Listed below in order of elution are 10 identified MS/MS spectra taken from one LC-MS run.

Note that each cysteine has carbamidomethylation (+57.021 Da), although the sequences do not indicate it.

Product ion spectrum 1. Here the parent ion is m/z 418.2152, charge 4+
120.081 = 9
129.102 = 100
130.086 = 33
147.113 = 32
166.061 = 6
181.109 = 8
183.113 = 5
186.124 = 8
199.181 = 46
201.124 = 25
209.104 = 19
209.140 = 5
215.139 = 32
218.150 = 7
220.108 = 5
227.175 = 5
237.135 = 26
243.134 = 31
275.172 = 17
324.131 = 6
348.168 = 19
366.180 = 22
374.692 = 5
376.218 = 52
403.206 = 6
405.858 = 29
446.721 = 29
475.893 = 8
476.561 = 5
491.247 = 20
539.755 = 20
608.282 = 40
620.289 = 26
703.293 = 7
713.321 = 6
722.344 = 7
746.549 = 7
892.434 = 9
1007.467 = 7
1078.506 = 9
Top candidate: LLEVHADSGKEDTGAK (prob. 0.99)
PTMs: none
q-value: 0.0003
Observed mass: 1668.832 Da
Order taken from the database: E3-V4
Peak labels: y(1)-H2O (129.102) | y(4) (376.218) | a(2) (199.181) | y(12) 2+ (608.282) | y(1)-NH3 (130.086) | y(1) (147.113) | int. LE-CO (215.139) | int. LE (243.134) | y(12) 3+ (405.858) | y(9) 2+ (446.721) | int. VH (237.135) | y(6) (620.289) | y(2)-NH3 (201.124) | y(7)-NH3 2+ (366.180) | y(11) 2+ (539.755) | y(5) (491.247) | int. HA (209.104) | y(3) (275.172) | y(9) (892.434) | y(11) (1078.506) | int. HA-CO (181.109) | int. GK (186.124) | y(14) 2+ (722.344) | y(2) (218.150) | y(10) (1007.467) | y(8) 2+ (403.206) | int. HAD (324.131) | int. VH-CO (209.140) | b(2) (227.175) | y(7) 2+ (374.692)

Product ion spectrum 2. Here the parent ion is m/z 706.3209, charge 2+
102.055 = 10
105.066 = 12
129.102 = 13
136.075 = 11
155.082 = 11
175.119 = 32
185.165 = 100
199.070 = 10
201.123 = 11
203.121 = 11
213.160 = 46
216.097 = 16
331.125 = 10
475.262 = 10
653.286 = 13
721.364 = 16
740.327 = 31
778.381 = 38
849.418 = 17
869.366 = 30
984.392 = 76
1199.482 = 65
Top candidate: VLSQDESEEGYR (prob. 0.99)
PTMs: none
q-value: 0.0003
Observed mass: 1410.627 Da
Order taken from the database: V1-L2, S3-Q4, E8-Y11
Peak labels: a(2) (185.165) | y(8) (984.392) | y(10) (1199.482) | b(2) (213.160) | y(1) (175.119) | y(6) (740.327) | y(7) (869.366) | int. SQ (216.097) | y(5) (653.286) | int. LS (201.123) | immonium Y (136.075) | immonium E (102.055) | int. SQD (331.125)

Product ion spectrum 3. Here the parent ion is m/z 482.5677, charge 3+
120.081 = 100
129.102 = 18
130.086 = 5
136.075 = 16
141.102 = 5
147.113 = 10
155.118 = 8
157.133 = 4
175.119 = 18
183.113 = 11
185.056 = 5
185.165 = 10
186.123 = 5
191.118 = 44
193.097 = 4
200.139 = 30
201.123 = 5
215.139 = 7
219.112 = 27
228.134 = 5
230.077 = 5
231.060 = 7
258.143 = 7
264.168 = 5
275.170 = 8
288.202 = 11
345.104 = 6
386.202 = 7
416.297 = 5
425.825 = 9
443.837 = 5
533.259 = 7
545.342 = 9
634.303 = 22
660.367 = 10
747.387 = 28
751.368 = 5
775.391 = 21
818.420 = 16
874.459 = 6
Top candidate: NLDDNVDDEKLR (prob. 0.99)
PTMs: none
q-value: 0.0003
Observed mass: 1444.681 Da
Order taken from the database: N1-L2, D3-N5
Peak labels: a(2) (200.139) | y(6) (775.391) | y(1) (175.119) | y(2) (288.202) | y(5) (660.367) | y(4) (545.342) | y(7) (874.459) | int. DDN (345.104) | y(3) (416.297) | b(2) (228.134) | y(4)-H2O 2+ (264.168)

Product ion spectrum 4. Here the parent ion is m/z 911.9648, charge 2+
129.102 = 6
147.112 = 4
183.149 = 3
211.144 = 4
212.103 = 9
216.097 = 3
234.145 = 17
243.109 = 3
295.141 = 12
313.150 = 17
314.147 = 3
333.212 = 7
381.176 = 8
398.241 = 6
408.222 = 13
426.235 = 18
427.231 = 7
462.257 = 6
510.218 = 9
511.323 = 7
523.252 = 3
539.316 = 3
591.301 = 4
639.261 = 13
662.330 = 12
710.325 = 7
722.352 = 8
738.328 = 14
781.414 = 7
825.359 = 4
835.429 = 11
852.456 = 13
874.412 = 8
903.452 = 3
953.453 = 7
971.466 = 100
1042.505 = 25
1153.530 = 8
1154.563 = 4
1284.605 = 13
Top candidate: LPNTLNQAPPDAEEVSK (prob. 0.99)
PTMs: none
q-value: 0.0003
Observed mass: 1821.915 Da
Order taken from the database: L1-P2, N3-T4, N6-Q7, P10-D11
Peak labels: y(9) (971.466) | y(10) (1042.505) | b(4) (426.235) | y(2) (234.145) | int. PNT (313.150) | y(12) (1284.605) | b(8) (852.456) | b(4)-H2O (408.222) | int. PPDAEE (639.261) | int. PNT-H2O (295.141) | y(6) (662.330) | b(8)-NH3 (835.429) | int. PN (212.103) | int. PPDAE (510.218) | int. APPD (381.176) | y(11)-NH3 (1153.530) | y(8) (874.412) | y(9)-H2O (953.453) | a(5) (511.323) | b(7) (781.414) | y(3) (333.212) | int. LNQA (427.231) | y(1)-H2O (129.102) | y(4) (462.257) | a(4) (398.241) | y(1) (147.112) | y(5) (591.301) | b(2) (211.144) | a(2) (183.149) | int. NQA (314.147) | int. NT (216.097) | b(5) (539.316) | int. NQ (243.109) | precursor-NH3 2+ (903.452)

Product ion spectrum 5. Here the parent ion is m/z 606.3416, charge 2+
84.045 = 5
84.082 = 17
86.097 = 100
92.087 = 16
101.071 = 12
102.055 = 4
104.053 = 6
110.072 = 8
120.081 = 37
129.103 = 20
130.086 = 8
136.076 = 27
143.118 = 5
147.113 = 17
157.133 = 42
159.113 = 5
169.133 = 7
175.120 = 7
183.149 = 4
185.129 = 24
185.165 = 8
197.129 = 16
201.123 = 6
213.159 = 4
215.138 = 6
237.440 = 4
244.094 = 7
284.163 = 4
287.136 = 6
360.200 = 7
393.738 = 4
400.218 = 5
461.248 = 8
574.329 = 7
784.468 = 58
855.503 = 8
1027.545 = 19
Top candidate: LAGDAPLLTGQR (prob. 0.99)
PTMs: none
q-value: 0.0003
Observed mass: 1210.669 Da
Order taken from the database: L1-A2, G3-D4, P6-L7, G10-Q11
Peak labels: immonium L/I (86.097) | y(7) (784.468) | a(2) (157.133) | b(2) (185.129) | int. LT-H2O (197.129) | immonium Q (101.071) | y(8) (855.503) | y(4) (461.248) | int. AGD (244.094) | y(1) (175.120) | y(5) (574.329) | y(3) (360.200) | int. LT (215.138) | int. TGQ (287.136) | int. LTGQ (400.218) | immonium Q-NH3 (84.045)

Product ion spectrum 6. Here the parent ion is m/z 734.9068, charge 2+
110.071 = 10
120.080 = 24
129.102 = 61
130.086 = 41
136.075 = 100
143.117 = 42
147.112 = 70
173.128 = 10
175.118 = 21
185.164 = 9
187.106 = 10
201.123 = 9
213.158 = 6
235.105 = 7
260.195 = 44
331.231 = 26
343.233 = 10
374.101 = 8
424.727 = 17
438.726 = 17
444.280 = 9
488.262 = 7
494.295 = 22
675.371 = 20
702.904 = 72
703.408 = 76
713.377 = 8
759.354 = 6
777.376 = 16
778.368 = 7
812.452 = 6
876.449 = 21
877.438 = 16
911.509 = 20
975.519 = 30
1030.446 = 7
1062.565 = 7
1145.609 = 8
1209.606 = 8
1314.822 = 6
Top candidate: KTVTAM[Oxidation]DIVYALK (prob. 0.90)
PTMs: oxidation on M6
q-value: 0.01
Observed mass: 1467.799 Da
Order taken from the database: K1-I8
Peak labels: immonium Y (136.075) | precursor-CH4SO 2+ iso1 (703.408) | precursor-CH4SO 2+ (702.904) | y(1) (147.112) | y(1)-H2O (129.102) | y(2) (260.195) | y(1)-NH3 (130.086) | b(9) (975.519) | y(3) (331.231) | y(4) (494.295) | b(8) (876.449) | b(9)-CH4SO (911.509) | b(8) 2+ (438.726) | int. TV-CO (173.128) | int. TV (201.123) | int. IV-CO (185.164) | b(11) (1209.606) | b(11)-CH4SO (1145.609) | int. YA (235.105) | b(9) 2+ (488.262) | int. IV (213.158) | b(8)-CH4SO (812.452)

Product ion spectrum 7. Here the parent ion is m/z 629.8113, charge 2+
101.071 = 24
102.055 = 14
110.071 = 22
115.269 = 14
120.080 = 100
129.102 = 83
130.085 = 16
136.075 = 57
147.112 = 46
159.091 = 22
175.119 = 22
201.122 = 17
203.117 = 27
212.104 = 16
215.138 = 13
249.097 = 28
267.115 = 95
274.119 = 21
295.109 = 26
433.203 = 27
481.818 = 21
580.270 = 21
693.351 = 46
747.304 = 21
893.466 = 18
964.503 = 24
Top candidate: M[Oxidation]FATVLFGNDK (prob. 0.99)
PTMs: oxidation on M1
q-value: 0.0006
Observed mass: 1257.608 Da
Order taken from the database: M1-F2, T4-V5, G8-D10
Peak labels: immonium F (120.080) | a(2) (267.115) | y(1)-H2O (129.102) | y(6) (693.351) | y(1) (147.112) | y(4) (433.203) | b(2) (295.109) | y(9) (964.503) | y(5) (580.270) | y(8) (893.466) | int. TV (201.122) | y(1)-NH3 (130.085)

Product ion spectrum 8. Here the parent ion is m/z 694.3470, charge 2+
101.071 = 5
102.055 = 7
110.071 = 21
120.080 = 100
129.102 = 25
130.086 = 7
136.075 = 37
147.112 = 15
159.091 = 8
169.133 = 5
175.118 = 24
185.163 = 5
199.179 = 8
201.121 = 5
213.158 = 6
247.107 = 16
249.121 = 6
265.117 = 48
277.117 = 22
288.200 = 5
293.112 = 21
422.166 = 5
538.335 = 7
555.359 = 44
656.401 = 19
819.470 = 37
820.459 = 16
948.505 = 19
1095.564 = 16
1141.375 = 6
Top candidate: EYFEYTPGILR (prob. 0.99)
PTMs: none
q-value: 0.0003
Observed mass: 1386.679 Da
Order taken from the database: E1-Y2, P7-I9
Peak labels: immonium F (120.080) | a(2) (265.117) | y(5) (555.359) | immonium Y (136.075) | y(7) (819.470) | y(1) (175.118) | int. FE (277.117) | b(2) (293.112) | y(6) (656.401) | y(8) (948.505) | y(9) (1095.564) | y(5)-NH3 (538.335) | a(1) (102.055) | int. FE-CO (249.121) | b(3)-H2O (422.166) | y(2) (288.200)

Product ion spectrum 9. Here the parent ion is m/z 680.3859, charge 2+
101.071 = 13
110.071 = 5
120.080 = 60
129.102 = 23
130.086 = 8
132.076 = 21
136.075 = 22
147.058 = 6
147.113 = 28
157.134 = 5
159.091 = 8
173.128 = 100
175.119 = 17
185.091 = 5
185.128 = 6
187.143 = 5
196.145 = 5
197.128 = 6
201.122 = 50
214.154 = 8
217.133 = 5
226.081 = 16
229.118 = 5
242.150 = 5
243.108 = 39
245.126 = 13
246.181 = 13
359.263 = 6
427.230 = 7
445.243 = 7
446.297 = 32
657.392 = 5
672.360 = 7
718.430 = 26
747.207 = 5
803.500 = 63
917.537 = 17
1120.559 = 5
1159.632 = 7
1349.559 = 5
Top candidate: SLNQNPFISLVK (prob. 0.99)
PTMs: none
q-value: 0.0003
Observed mass: 1358.757 Da
Order taken from the database: S1-L2, N3-Q4, P6-I8
Peak labels: a(2) (173.128) | y(7) (803.500) | immonium F (120.080) | b(2) (201.122) | int. NQ (243.108) | y(4) (446.297) | y(1) (147.113) | y(1)-H2O (129.102) | y(8) (917.537) | int. PF (245.126) | y(2) (246.181) | immonium Q (101.071) | y(1)-NH3 (130.086) | y(10) (1159.632) | int. PFIS (445.243) | y(3) (359.263) | int. PF-CO (217.133) | int. PFISLV (657.392)

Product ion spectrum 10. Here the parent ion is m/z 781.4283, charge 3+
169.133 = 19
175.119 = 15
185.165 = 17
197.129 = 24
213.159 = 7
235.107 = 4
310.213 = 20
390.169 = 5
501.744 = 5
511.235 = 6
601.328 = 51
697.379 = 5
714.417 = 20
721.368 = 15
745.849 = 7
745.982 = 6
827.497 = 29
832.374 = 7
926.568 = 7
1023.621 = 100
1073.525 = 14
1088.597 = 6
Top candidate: LVDDPYEVAAFVPVLLPSLER (prob. 0.90)
PTMs: none
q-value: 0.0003
Observed mass: 2341.263 Da
Order taken from the database: L1-V2, D3-E7, V8-A10, F11-V12, P17-E20
Peak labels: y(9) (1023.621) | y(5) (601.328) | y(7) (827.497) | int. VP (197.129) | y(6) (714.417) | int. PVL (310.213) | int. VP-CO (169.133) | a(2) (185.165) | y(1) (175.119) | b(10) (1073.525) | b(2) (213.159) | y(8) (926.568) | b(7) (832.374) | y(6)-NH3 (697.379) | int. PYE (390.169)

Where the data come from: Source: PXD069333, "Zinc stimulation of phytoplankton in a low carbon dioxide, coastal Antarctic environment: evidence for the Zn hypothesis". Experimental condition: organism: marine phytoplankton community (marine metagenome); material: seawater particulate biomass on GFF filter; setting: coastal Antarctic surface ocean, shipboard incubation. Protease used: trypsin. MS/MS acquired on Orbitrap Fusion.